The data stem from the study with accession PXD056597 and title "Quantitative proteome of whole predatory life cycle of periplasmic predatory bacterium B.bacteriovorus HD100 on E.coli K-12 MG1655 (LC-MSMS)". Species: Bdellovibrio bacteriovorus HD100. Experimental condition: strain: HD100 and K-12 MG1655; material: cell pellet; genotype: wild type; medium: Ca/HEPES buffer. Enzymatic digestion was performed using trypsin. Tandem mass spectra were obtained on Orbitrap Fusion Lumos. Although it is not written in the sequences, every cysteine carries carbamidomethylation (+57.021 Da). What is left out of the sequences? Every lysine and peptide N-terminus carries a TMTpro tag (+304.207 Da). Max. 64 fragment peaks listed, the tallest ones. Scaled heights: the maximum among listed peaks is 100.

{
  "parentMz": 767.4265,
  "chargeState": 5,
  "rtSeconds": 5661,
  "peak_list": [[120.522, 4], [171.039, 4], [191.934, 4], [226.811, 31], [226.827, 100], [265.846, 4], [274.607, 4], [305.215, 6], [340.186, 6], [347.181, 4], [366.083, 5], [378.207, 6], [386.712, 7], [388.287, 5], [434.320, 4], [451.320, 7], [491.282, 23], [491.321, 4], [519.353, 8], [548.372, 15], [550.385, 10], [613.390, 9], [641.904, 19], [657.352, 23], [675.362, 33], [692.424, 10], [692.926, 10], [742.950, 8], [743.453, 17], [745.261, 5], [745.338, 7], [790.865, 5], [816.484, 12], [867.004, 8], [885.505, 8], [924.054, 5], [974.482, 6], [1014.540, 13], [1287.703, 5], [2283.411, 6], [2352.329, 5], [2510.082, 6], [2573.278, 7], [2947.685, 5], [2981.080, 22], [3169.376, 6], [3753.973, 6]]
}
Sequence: ADPSPIEPVESEFTALITFTTGSTGKPK (prob. 0.90)
Elemental formula: C155[13C]21H281N33[15N]6O54 | Theoretical neutral mass: 3832.0968 Da | Cleavages seen: 13 of 27 | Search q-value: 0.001 | Residues whose order the peaks leave open: A1-D2, P3-S4, P5-I6, P8-I17, S23-T24, G25-K26
Annotation:
451.320 y1 +K
548.372 y2 +P
519.353 y4++ +GK
613.390 y6++ +ST
641.904 y7++ +G
692.424 y8++ +T
742.950 y9++ +T
816.484 y10++ +F
867.004 y11++ +T
491.282 b2 +AD
675.362 b4 +PS
885.505 b6 +PI
1014.540 b7 +E
657.352 b4-H2O
340.186 internal PIE
305.215 cleaved tag
692.926 y8++ 13C